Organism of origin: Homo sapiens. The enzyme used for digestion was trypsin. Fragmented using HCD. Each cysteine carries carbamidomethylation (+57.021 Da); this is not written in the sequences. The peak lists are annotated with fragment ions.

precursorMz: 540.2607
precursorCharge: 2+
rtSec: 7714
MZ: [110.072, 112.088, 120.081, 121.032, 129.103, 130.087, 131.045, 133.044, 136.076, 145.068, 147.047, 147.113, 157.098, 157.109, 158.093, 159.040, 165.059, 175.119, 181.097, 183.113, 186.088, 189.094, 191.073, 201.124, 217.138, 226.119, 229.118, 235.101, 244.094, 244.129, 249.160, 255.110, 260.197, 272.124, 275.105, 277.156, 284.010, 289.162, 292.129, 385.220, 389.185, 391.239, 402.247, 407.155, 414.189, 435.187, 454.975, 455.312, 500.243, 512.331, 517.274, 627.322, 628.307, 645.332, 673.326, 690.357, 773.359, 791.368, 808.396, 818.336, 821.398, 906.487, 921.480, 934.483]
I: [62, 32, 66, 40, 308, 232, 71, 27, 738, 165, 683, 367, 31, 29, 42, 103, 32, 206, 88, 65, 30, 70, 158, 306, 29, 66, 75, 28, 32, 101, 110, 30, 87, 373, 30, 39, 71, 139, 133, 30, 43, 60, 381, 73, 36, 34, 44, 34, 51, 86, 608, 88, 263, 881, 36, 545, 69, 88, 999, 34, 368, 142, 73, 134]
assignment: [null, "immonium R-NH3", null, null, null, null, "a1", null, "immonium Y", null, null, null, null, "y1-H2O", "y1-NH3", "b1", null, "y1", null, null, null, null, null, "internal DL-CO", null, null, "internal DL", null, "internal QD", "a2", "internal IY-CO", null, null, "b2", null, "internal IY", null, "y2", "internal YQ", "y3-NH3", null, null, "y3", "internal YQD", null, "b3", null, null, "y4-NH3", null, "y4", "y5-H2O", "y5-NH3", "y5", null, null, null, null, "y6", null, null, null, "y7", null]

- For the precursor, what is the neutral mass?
  1078.507 Da. Working: subtract the proton mass 1.00728 from the m/z, then multiply by 2.

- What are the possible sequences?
  (carb)-DIYQDLNR
Chance of being right: 99%